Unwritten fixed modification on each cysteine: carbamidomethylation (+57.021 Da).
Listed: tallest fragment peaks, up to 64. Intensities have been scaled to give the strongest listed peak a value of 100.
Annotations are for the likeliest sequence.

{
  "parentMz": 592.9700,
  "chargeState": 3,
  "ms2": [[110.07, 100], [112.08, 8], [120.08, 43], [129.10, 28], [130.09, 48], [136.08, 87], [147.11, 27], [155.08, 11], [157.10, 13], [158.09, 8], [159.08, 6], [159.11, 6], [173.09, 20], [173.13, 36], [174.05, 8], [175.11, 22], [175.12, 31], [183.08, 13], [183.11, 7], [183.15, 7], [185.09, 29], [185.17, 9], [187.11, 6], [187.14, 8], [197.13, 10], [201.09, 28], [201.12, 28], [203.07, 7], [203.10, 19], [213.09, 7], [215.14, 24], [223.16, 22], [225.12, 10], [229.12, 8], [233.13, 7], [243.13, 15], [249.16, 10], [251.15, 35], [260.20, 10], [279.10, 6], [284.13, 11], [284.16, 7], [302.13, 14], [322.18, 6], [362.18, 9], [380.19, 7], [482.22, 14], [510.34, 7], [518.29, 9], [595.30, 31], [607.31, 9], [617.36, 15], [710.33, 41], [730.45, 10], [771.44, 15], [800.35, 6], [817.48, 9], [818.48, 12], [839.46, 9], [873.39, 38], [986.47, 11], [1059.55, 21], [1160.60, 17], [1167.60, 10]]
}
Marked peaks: {"Imm-H": 110.07, "y1-18": 129.10, "y1-17": 130.09, "Imm-Y": 136.08, "y1": 147.11, "a2": 175.11, "b2-18": 185.09, "y3^2": 187.14, "b2": 203.10, "y2": 260.20, "int VSD-18": 284.13, "b3-18": 284.16, "int VSD": 302.13, "int EHL-18": 362.18, "int EHL": 380.19, "y4": 510.34, "y7": 839.46, "y9": 1059.55, "y10": 1160.60}
Candidates: {"TTVSDITGYEAEHLLK": "very high, 99%"}
Modified residues: none
Chemical formula: C78H125N19O28
Calculated mass: 1775.8941 Da
Explained intensity: 41%
Cleavages seen: 8 of 15
Termini: one end was not made by the enzyme
Order not fixed by the main ion series: V3-I6, G8-Y9, E10-E12

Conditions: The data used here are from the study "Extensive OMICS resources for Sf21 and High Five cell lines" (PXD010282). Species in the dataset: Spodoptera frugiperda and Trichoplusia ni. Experimental condition: strain: Sf21; material: cells; extract: tryptic peptides, high pH reversed-phase prefractionated; method: MaxQuant Andromeda peak list, HCD FTMS. Proteolytic enzyme: trypsin. The peak lists were processed by MaxQuant, which moves fragments of known charge to their 1+ m/z.